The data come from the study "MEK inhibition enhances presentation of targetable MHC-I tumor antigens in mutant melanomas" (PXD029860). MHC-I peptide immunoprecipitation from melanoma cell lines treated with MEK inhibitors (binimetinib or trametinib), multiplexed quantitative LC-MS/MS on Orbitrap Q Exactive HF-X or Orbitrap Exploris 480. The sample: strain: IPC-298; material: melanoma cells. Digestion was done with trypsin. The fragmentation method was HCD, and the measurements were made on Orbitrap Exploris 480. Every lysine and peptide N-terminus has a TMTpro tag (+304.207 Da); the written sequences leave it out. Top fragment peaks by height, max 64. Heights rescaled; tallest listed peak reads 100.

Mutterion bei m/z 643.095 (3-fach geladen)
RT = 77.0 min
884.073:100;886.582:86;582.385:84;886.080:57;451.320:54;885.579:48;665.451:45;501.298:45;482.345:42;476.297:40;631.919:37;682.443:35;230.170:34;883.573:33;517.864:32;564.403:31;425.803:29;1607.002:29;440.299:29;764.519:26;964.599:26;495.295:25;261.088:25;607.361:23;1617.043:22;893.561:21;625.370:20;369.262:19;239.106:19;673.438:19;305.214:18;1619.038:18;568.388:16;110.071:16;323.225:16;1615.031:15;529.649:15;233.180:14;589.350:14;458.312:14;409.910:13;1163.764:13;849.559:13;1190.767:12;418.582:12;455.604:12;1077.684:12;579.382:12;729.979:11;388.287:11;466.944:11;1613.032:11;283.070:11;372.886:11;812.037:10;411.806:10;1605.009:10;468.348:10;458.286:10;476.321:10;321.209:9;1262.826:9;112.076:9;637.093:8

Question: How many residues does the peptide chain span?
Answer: Number of residues: 9.

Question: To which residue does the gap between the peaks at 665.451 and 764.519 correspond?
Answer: With a residue mass of 99.068, valine (V) matches the gap of 99.068.

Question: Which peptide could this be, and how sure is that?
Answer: KLLAEVTLK
Match confidence: 99%
Not ruled out: none

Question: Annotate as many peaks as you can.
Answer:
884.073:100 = unknown;886.582:86 = unknown;582.385:84 = b5++;886.080:57 = unknown;451.320:54 = y1;885.579:48 = unknown;665.451:45 = y3;501.298:45 = unknown;482.345:42 = b3++;476.297:40 = unknown;631.919:37 = b6++;682.443:35 = b7++;230.170:34 = unknown;883.573:33 = unknown;517.864:32 = b4++;564.403:31 = y2;425.803:29 = b2++;1607.002:29 = unknown;440.299:29 = unknown;764.519:26 = y4;964.599:26 = y6;495.295:25 = unknown;261.088:25 = unknown;607.361:23 = unknown;1617.043:22 = unknown;893.561:21 = y5;625.370:20 = unknown;369.262:19 = b1++;239.106:19 = unknown;673.438:19 = b7-H2O++;305.214:18 = intact tag;1619.038:18 = unknown;568.388:16 = unknown;110.071:16 = unknown;323.225:16 = unknown;1615.031:15 = unknown;529.649:15 = unknown;233.180:14 = unknown;589.350:14 = unknown;458.312:14 = unknown;409.910:13 = unknown;1163.764:13 = b5;849.559:13 = unknown;1190.767:12 = y8;418.582:12 = unknown;455.604:12 = unknown;1077.684:12 = y7;579.382:12 = unknown;729.979:11 = b8-H2O++;388.287:11 = unknown;466.944:11 = unknown;1613.032:11 = unknown;283.070:11 = unknown;372.886:11 = unknown;812.037:10 = unknown;411.806:10 = unknown;1605.009:10 = unknown;468.348:10 = unknown;458.286:10 = unknown;476.321:10 = unknown;321.209:9 = unknown;1262.826:9 = b6;112.076:9 = unknown;637.093:8 = precursor-H2O+++

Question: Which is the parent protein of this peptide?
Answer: Phenylalanine--tRNA ligase alpha subunit (FARSA, Q9Y285), residues 163 to 171.